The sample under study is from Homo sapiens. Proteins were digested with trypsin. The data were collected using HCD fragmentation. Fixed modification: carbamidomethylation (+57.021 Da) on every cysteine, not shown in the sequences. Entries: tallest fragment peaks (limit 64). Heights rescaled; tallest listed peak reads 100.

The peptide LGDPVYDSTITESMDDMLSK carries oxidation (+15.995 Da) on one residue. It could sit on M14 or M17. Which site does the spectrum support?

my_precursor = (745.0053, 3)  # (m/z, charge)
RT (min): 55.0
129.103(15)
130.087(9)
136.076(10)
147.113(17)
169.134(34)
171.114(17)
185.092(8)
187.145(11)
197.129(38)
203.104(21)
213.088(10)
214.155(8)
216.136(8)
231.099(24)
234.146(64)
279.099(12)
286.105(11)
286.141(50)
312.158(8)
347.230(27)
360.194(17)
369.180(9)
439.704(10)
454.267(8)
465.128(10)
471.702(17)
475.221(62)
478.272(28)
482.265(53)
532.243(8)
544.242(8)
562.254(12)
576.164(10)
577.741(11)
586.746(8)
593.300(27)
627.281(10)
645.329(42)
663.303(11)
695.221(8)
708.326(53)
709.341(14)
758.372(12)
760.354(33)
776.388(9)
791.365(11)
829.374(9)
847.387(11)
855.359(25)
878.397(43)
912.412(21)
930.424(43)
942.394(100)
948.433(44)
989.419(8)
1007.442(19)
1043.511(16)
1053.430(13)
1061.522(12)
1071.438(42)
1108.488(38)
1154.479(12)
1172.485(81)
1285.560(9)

The residue carrying it is M14: LGDPVYDSTITESM[Oxidation]DDMLSK. y4 at 478.272, y5 at 593.300 and y6 at 708.326 can be matched with the modification on M14, but not with it on M17.

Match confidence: 0.99
Fragment assignments:
147.113  y1
234.146  y2
347.230  y3
478.272  y4
593.300  y5
708.326  y6
855.359  y7
942.394  y8
471.702  y8++
1071.438  y9
1172.485  y10
586.746  y10++
1285.560  y11
171.114  b2
286.141  b3
482.265  b5
645.329  b6
760.354  b7
847.387  b8
948.433  b9
1061.522  b10
129.103  y1-H2O
130.087  y1-NH3
216.136  y2-H2O
791.365  y7-CH4SO
878.397  y8-CH4SO
439.704  y8-CH4SO++
1007.442  y9-CH4SO
1053.430  y9-H2O
1108.488  y10-CH4SO
1154.479  y10-H2O
577.741  y10-H2O++
829.374  b8-H2O
930.424  b9-H2O
1043.511  b10-H2O
454.267  a5
169.134  PV-CO internal
185.092  DP-CO internal
197.129  PV internal
203.104  TE-CO internal
213.088  DP internal
231.099  TE internal
279.099  YD internal
312.158  DPV internal
360.194  PVY internal
369.180  GDPV internal
465.128  SM[Oxidation]DD internal
475.221  DPVY internal
562.254  PVYDS internal
663.303  PVYDST internal
136.076  immonium Y